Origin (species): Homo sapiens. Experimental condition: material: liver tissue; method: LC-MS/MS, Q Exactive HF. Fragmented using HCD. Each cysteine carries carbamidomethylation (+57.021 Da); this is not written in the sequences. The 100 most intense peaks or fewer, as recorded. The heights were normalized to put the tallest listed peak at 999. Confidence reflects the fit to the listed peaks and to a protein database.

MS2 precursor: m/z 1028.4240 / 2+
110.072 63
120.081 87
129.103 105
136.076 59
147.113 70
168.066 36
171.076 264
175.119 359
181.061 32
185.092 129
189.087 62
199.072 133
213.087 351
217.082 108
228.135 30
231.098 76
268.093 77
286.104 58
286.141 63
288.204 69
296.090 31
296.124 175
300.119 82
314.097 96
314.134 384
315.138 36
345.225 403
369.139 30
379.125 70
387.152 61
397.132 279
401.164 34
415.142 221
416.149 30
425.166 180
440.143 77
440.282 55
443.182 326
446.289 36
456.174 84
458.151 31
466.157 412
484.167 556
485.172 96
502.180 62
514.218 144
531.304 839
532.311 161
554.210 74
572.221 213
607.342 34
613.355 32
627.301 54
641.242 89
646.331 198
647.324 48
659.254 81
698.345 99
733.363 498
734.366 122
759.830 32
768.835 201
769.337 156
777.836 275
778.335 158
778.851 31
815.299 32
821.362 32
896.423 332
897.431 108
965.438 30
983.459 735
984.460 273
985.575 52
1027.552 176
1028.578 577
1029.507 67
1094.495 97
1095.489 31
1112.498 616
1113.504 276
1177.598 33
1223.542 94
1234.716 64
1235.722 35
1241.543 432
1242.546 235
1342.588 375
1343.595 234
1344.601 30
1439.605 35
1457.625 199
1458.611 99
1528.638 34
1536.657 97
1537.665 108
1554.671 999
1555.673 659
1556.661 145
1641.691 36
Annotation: y1 (175.12), y2 (288.20), y3 (345.23), y4 (531.30), y5 (646.33), y6 (733.36), y7 (896.42), y8 (983.46), y9 (1112.50), y10 (1241.54), y11 (1342.59), y12 (1457.63), y13 (1554.67), y13++ (777.84), y14 (1641.69), y14++ (821.36), b2 (199.07), b3 (314.10), b4 (415.14), b5 (502.18), b8 (815.30), y8-H2O (965.44), y9-H2O (1094.50), y10-H2O (1223.54), y12-H2O (1439.61), y13-H2O (1536.66), y13-H2O++ (768.84), b2-H2O (181.06), b3-H2O (296.09), b4-H2O (397.13), b5-H2O (484.17), a2 (171.08), a3 (286.10), a4 (387.15), internal-SP (185.09), internal-TS (189.09), internal-PD (213.09), internal-DT (217.08), internal-TE (231.10), internal-TSP (286.14), internal-PDT-H2O (296.12), internal-SPD (300.12), internal-PDT (314.13), internal-DTSP (401.16), internal-PDTEE (572.22), internal-PDTEES (659.25), Imm-Y (136.08), internal-PDT iso1 (315.14), b4 iso1 (416.15), b5-H2O iso1 (485.17), y4 iso1 (532.31), y6 iso1 (734.37), y13-H2O++ iso1 (769.34), y13++ iso1 (778.34), y7 iso1 (897.43), y8 iso1 (984.46), y9-H2O iso1 (1095.49), y9 iso1 (1113.50), y10 iso1 (1242.55), y11 iso1 (1343.60), y11 iso2 (1344.60), y13-H2O iso1 (1537.67), y13 iso1 (1555.67)
Best candidate: (pyro)-QSDTSPDTEESYSDWGLR [high]
Modifications: cyclisation to pyroglutamate on the N-terminus; Theoretical neutral mass: 2054.8341 Da; Precursor mass error: -0.3 ppm; Backbone bonds with an ion: 16 of 17; Source protein: Group XIIB secretory phospholipase A2-like protein (PLA2G12B, Q9BX93); Neutral mass: 2054.833 Da; Stretches of unproven order: Q1-S2